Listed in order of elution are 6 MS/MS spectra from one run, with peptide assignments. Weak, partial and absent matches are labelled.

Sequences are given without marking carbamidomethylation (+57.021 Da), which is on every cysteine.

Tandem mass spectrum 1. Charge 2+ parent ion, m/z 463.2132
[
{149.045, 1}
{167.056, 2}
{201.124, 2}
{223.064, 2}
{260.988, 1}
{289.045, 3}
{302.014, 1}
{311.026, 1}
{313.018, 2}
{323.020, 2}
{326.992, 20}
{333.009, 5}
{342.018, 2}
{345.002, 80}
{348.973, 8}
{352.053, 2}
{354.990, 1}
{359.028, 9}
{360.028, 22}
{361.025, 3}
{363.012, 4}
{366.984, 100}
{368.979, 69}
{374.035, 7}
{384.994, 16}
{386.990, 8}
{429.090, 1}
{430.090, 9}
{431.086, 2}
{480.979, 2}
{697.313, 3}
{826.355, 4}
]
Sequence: VEEEAAQK plus a sodium ion in place of a proton (+21.982 Da), site not determined (tentative, 40%)
Precursor neutral mass: 924.412 Da
Ions assigned:
[
{149.045, 1} n/a
{167.056, 2} n/a
{201.124, 2} a2
{223.064, 2} n/a
{260.988, 1} n/a
{289.045, 3} n/a
{302.014, 1} n/a
{311.026, 1} n/a
{313.018, 2} n/a
{323.020, 2} n/a
{326.992, 20} n/a
{333.009, 5} n/a
{342.018, 2} n/a
{345.002, 80} n/a
{348.973, 8} n/a
{352.053, 2} n/a
{354.990, 1} n/a
{359.028, 9} n/a
{360.028, 22} n/a
{361.025, 3} n/a
{363.012, 4} n/a
{366.984, 100} n/a
{368.979, 69} n/a
{374.035, 7} n/a
{384.994, 16} n/a
{386.990, 8} n/a
{429.090, 1} n/a
{430.090, 9} n/a
{431.086, 2} n/a
{480.979, 2} n/a
{697.313, 3} y6
{826.355, 4} y7
]

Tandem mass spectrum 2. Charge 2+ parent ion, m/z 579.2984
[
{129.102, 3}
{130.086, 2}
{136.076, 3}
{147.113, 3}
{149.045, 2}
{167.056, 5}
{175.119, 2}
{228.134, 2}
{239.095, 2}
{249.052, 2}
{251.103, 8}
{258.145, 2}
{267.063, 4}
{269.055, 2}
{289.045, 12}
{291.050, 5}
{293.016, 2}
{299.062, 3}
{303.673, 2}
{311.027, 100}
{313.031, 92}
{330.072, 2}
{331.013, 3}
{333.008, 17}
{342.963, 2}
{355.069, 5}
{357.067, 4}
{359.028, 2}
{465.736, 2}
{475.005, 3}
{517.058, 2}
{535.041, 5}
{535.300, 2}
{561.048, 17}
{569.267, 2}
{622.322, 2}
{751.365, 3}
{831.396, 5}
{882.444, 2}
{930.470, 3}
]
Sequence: AGVVGPELHEK and a sodium ion in place of a proton (+21.982 Da), position not fixed by the fragments (tentative, 40%)
Precursor neutral mass: 1156.582 Da
Ions assigned:
[
{129.102, 3} y1-H2O
{130.086, 2} y1-NH3
{136.076, 3} n/a
{147.113, 3} y1
{149.045, 2} n/a
{167.056, 5} n/a
{175.119, 2} n/a
{228.134, 2} b3
{239.095, 2} n/a
{249.052, 2} n/a
{251.103, 8} n/a
{258.145, 2} y2-H2O
{267.063, 4} n/a
{269.055, 2} n/a
{289.045, 12} n/a
{291.050, 5} n/a
{293.016, 2} n/a
{299.062, 3} n/a
{303.673, 2} n/a
{311.027, 100} n/a
{313.031, 92} n/a
{330.072, 2} n/a
{331.013, 3} n/a
{333.008, 17} n/a
{342.963, 2} n/a
{355.069, 5} n/a
{357.067, 4} n/a
{359.028, 2} n/a
{465.736, 2} y8++
{475.005, 3} n/a
{517.058, 2} n/a
{535.041, 5} n/a
{535.300, 2} n/a
{561.048, 17} n/a
{569.267, 2} n/a
{622.322, 2} n/a
{751.365, 3} n/a
{831.396, 5} y7
{882.444, 2} b9
{930.470, 3} y8
]

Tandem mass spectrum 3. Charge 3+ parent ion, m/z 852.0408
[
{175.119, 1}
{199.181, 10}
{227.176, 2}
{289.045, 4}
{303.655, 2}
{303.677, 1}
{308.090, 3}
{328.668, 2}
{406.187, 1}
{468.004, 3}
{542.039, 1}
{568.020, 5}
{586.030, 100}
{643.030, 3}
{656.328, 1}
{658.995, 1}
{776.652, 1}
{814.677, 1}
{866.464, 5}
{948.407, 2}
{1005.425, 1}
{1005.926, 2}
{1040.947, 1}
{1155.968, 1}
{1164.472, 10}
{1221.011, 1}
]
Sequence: IISCANSTENEEGCTPLHLACR + a sodium ion in place of a proton (+21.982 Da) (site open) (tentative, 40%)
Precursor neutral mass: 2553.101 Da
Ions assigned:
[
{175.119, 1} y1
{199.181, 10} a2
{227.176, 2} b2
{289.045, 4} n/a
{303.655, 2} n/a
{303.677, 1} n/a
{308.090, 3} n/a
{328.668, 2} y5++
{406.187, 1} y3
{468.004, 3} n/a
{542.039, 1} n/a
{568.020, 5} n/a
{586.030, 100} n/a
{643.030, 3} n/a
{656.328, 1} y5
{658.995, 1} n/a
{776.652, 1} y20+++
{814.677, 1} n/a
{866.464, 5} y7
{948.407, 2} y16++
{1005.425, 1} y17++
{1005.926, 2} y17++ isotope
{1040.947, 1} y18++
{1155.968, 1} y20-NH3++
{1164.472, 10} y20++
{1221.011, 1} y21++
]

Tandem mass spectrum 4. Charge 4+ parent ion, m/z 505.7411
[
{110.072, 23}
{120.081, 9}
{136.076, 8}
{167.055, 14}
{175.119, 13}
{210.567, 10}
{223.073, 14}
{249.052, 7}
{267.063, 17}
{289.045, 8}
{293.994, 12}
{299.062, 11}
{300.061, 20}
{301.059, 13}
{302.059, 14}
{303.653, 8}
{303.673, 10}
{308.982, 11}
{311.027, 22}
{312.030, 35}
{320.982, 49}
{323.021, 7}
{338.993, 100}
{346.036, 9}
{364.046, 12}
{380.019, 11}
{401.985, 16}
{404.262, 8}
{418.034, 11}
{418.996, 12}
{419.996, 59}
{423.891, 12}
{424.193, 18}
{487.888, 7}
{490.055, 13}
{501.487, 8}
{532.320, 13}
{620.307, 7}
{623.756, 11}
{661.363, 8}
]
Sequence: HSQAVEELADQLEQTKR with a calcium ion in place of two protons (+37.947 Da) (unlocalised) (tentative, 40%)
Precursor neutral mass: 2018.935 Da
Ions assigned:
[
{110.072, 23} imm. H
{120.081, 9} n/a
{136.076, 8} n/a
{167.055, 14} n/a
{175.119, 13} y1
{210.567, 10} n/a
{223.073, 14} n/a
{249.052, 7} n/a
{267.063, 17} n/a
{289.045, 8} n/a
{293.994, 12} n/a
{299.062, 11} n/a
{300.061, 20} n/a
{301.059, 13} n/a
{302.059, 14} n/a
{303.653, 8} n/a
{303.673, 10} n/a
{308.982, 11} n/a
{311.027, 22} n/a
{312.030, 35} n/a
{320.982, 49} n/a
{323.021, 7} n/a
{338.993, 100} n/a
{346.036, 9} n/a
{364.046, 12} n/a
{380.019, 11} n/a
{401.985, 16} n/a
{404.262, 8} y3
{418.034, 11} n/a
{418.996, 12} n/a
{419.996, 59} n/a
{423.891, 12} n/a
{424.193, 18} b4
{487.888, 7} n/a
{490.055, 13} n/a
{501.487, 8} prec-NH3++++
{532.320, 13} y4
{620.307, 7} y10++
{623.756, 11} b11++
{661.363, 8} y5
]

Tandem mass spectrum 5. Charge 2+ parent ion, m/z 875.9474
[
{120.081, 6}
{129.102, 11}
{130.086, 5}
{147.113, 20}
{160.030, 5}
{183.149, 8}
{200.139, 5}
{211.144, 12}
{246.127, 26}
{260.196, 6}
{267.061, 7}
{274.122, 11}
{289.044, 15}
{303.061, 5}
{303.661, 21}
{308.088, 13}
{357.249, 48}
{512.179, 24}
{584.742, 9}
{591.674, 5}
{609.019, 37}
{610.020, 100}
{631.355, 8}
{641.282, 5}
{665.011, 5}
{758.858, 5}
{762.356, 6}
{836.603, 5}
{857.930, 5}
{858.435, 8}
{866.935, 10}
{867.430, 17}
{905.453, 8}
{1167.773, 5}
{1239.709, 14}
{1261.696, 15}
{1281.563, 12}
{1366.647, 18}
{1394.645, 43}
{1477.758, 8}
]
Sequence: CITDPQTGLCLLPLK with a sodium ion in place of a proton (+21.982 Da) (unlocalised) (tentative, 40%)
Precursor neutral mass: 1749.880 Da
Ions assigned:
[
{120.081, 6} n/a
{129.102, 11} y1-H2O
{130.086, 5} y1-NH3
{147.113, 20} y1
{160.030, 5} n/a
{183.149, 8} int. LP-CO
{200.139, 5} n/a
{211.144, 12} int. LP
{246.127, 26} a2
{260.196, 6} y2
{267.061, 7} n/a
{274.122, 11} b2
{289.044, 15} n/a
{303.061, 5} n/a
{303.661, 21} n/a
{308.088, 13} n/a
{357.249, 48} y3
{512.179, 24} b4
{584.742, 9} n/a
{591.674, 5} n/a
{609.019, 37} n/a
{610.020, 100} n/a
{631.355, 8} n/a
{641.282, 5} n/a
{665.011, 5} n/a
{758.858, 5} n/a
{762.356, 6} n/a
{836.603, 5} n/a
{857.930, 5} n/a
{858.435, 8} n/a
{866.935, 10} prec-H2O++
{867.430, 17} prec-NH3++
{905.453, 8} n/a
{1167.773, 5} n/a
{1239.709, 14} y11
{1261.696, 15} n/a
{1281.563, 12} b11
{1366.647, 18} a12
{1394.645, 43} b12
{1477.758, 8} y13
]

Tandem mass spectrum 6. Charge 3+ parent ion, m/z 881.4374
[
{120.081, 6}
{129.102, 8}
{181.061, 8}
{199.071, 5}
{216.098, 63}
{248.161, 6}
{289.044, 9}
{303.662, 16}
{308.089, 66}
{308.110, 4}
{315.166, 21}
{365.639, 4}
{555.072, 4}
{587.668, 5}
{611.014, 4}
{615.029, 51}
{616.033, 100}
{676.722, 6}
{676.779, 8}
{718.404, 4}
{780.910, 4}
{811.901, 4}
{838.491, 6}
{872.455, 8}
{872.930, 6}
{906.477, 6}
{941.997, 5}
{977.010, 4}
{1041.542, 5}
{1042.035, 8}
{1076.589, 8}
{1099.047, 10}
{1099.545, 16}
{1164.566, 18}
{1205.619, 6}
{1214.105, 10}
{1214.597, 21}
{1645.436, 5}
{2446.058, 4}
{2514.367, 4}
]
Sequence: SQVMDEATALQLQEGLTSIEEVTK with a sodium ion in place of a proton (+21.982 Da) (unlocalised) (tentative, 40%)
Precursor neutral mass: 2641.290 Da
Ions assigned:
[
{120.081, 6} n/a
{129.102, 8} y1-H2O
{181.061, 8} n/a
{199.071, 5} b2-NH3
{216.098, 63} b2
{248.161, 6} y2
{289.044, 9} n/a
{303.662, 16} n/a
{308.089, 66} n/a
{308.110, 4} n/a
{315.166, 21} b3
{365.639, 4} n/a
{555.072, 4} n/a
{587.668, 5} n/a
{611.014, 4} n/a
{615.029, 51} n/a
{616.033, 100} n/a
{676.722, 6} n/a
{676.779, 8} n/a
{718.404, 4} y6
{780.910, 4} n/a
{811.901, 4} n/a
{838.491, 6} n/a
{872.455, 8} n/a
{872.930, 6} n/a
{906.477, 6} y8
{941.997, 5} n/a
{977.010, 4} n/a
{1041.542, 5} y19++
{1042.035, 8} y19++ isotope
{1076.589, 8} y10
{1099.047, 10} y20++
{1099.545, 16} y20++ isotope
{1164.566, 18} y21++
{1205.619, 6} y11
{1214.105, 10} y22++
{1214.597, 21} y22++ isotope
{1645.436, 5} n/a
{2446.058, 4} n/a
{2514.367, 4} n/a
]

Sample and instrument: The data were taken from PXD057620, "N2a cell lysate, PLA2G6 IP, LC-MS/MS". Biological source: Mus musculus. Conditions of this sample: strain: N2a; material: cell lysate; treatment: PLA2G6 antibody pull-down; medium: DMEM with 10% fetal bovine serum; extract: co-immunoprecipitation, in-gel trypsin digest. The protease used was trypsin. Setup: Q Exactive, HCD.